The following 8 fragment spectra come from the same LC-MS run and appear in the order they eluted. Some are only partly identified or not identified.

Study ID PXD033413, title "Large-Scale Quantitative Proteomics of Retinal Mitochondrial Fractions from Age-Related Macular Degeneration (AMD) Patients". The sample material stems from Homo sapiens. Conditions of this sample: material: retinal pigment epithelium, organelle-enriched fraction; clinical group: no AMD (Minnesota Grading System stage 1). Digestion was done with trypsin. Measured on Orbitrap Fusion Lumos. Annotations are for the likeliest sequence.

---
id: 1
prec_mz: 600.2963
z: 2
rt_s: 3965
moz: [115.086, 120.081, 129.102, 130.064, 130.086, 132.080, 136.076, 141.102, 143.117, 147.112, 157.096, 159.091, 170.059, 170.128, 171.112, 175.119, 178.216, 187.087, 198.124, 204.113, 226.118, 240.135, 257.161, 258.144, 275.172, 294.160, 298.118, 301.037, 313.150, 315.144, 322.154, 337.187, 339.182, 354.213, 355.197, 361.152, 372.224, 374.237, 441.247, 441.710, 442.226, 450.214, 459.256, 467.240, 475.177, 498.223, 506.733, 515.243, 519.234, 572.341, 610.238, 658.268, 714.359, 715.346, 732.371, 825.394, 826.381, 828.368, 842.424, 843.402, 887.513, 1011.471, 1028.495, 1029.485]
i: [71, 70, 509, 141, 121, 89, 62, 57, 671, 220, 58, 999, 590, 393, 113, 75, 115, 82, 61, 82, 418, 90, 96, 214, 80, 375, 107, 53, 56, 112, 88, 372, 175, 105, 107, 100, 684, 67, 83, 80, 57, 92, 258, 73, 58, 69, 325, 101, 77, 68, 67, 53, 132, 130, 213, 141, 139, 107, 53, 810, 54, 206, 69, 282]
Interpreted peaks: 147.112: y1 +K | 275.172: y2 +Q | 372.224: y3 +P | 459.256: y4 +S | 572.341: y5 +L | 732.371: y6 +C(+57.02) | 843.402: y7 +Q(-17.03) | 1029.485: y8 +W | 515.243: y8++ | 171.112: b2 +GI | 828.368: b7 | 129.102: y1-H2O | 130.086: y1-NH3 | 257.161: y2-H2O | 258.144: y2-NH3 | 354.213: y3-H2O | 355.197: y3-NH3 | 441.247: y4-H2O | 442.226: y4-NH3 | 714.359: y6-H2O | 715.346: y6-NH3 | 825.394: y7-H2O | 826.381: y7-NH3 | 1011.471: y8-H2O | 506.733: y8-NH3++ | 339.182: b3-H2O | 450.214: b4-H2O | 610.238: b5-H2O | 143.117: a2 | 198.124: int(PQ-CO) | 226.118: int(PQ) | 298.118: int(WQ(-17.03)) | 313.150: int(SPQ) | 361.152: int(C(+57.02)LS) | 159.091: imm W
Possible sequences:
#1 GIWQ(-17.03)C(+57.02)LSPQK, probability 75%
Measured neutral mass: 1198.578 Da

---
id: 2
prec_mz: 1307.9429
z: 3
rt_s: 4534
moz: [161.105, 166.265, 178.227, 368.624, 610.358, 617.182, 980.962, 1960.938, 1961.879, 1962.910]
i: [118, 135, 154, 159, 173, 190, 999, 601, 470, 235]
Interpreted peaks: no ion series assigned
Possible sequences:
#1 DWEESRQM(+15.99)VGALLEDRAHQHLVDFDC(+57.02)HLDDIR, probability 20%
#2 DGYAVRAADGPGDRFIIGESQAGEQPTQTVM(+15.99)PGQVMR via the M+1 peak, probability 5%
Measured neutral mass: 3920.807 Da

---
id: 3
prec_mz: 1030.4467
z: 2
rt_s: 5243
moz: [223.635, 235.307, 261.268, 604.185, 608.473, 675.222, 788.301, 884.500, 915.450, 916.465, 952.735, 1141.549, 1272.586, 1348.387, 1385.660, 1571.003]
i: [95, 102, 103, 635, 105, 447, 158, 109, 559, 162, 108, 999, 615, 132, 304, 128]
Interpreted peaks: 915.450: y8 | 1141.549: y10 +PE | 1272.586: y11 +M | 1385.660: y12 +I | 604.185: b6 | 675.222: b7 +A | 788.301: b8 +I
Possible sequences:
#1 C(+39.99)SVC(+57.02)GGAIMPEPGQEETVR, probability 35%
Measured neutral mass: 2058.879 Da

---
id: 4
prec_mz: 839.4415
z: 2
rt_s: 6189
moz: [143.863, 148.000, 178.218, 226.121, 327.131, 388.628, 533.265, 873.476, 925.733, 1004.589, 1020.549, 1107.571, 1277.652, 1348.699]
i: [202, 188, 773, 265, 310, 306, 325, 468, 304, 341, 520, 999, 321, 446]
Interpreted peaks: 533.265: y4 | 873.476: y7 +NLI | 1020.549: y8 +F | 1107.571: y9 +S | 1348.699: y12 +AGL
Possible sequences:
#1 ISEAGLSFNLIQTER, probability 90%
Mods: none | Formula: C73H120N20O25 | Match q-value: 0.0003 | Measured neutral mass: 1676.868 Da

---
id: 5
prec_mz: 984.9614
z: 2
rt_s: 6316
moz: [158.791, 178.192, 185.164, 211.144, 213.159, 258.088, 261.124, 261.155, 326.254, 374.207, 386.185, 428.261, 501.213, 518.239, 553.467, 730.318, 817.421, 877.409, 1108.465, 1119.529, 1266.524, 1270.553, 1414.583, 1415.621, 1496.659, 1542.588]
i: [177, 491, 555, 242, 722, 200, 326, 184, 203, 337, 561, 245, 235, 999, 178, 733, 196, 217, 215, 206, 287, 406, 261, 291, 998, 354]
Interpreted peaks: 261.155: y2 +KN | 518.239: y4 +PC(+57.02) | 730.318: y6 +PD | 1266.524: y11 | 213.159: b2 +IV | 501.213: y4-NH3 | 185.164: a2 | 258.088: int(PC(+57.02)) | 386.185: int(PC(+57.02)K)
Possible sequences:
#1 IVITEFGTC(+57.02)AFPDPC(+57.02)KN, probability 90%
Mods: carbamidomethylation on C9 and carbamidomethylation on C15 | Formula: C87H133N21O27S2 | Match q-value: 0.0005 | Measured neutral mass: 1967.908 Da

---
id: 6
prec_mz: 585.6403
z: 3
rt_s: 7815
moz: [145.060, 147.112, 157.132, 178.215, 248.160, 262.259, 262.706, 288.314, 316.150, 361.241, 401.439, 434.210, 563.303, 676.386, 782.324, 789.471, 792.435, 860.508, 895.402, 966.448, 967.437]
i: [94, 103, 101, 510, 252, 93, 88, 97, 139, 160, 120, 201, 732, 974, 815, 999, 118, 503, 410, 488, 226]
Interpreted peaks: 147.112: y1 +K | 248.160: y2 +T | 361.241: y3 +L | 563.303: y5 +SD | 676.386: y6 +L | 789.471: y7 +L | 860.508: y8 +A | 782.324: b8 | 895.402: b9 +I | 966.448: b10 +A | 145.060: a2 | 316.150: int(LSD)
Possible sequences:
#1 N(+0.98)GGLGHMNIALLSDLTK, probability 80%
#2 NGGLGHMN(+0.98)IALLSDLTK, probability 15%
Measured neutral mass: 1753.899 Da

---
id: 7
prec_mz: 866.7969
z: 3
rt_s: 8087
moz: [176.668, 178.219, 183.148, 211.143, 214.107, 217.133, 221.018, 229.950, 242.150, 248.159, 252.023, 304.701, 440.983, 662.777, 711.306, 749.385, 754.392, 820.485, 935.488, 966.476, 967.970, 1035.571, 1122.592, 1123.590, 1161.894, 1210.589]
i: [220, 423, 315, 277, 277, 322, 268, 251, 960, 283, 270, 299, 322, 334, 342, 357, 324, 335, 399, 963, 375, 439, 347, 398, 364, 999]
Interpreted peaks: 248.159: y2 +TK | 754.392: y6 | 966.476: y8 +PD | 1210.589: y10 +PF | 967.970: y18++ | 1122.592: y21++ +PLV | 242.150: b3 +AGI | 183.148: int(LP-CO) | 211.143: int(LP)
Possible sequences:
#1 AGILPLVTGSGHVSVPFPDTYEITK, probability 90%
Mods: none | Formula: C120H188N28O36 | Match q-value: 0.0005 | Measured neutral mass: 2597.369 Da

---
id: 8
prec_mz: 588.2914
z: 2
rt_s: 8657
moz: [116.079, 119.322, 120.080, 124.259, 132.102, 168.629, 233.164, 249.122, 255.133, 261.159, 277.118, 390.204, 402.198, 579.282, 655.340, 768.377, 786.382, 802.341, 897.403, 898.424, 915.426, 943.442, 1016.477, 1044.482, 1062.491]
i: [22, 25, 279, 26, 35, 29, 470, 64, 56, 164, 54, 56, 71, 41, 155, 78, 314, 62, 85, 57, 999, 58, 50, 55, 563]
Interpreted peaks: 655.340: y6 | 786.382: y7 +M | 915.426: y8 +E | 1062.491: y9 +F | 261.159: b2 +LF | 390.204: b3 +E | 768.377: y7-H2O | 1044.482: y9-H2O | 233.164: a2 | 579.282: precursor-H2O++ | 249.122: int(FE-CO) | 277.118: int(FE) | 120.080: imm F
Possible sequences:
#1 LFEMQPVSD(-18.01)K, probability 30%
#2 LFEMQPVS(-18.01)DK, probability 5%
Measured neutral mass: 1174.568 Da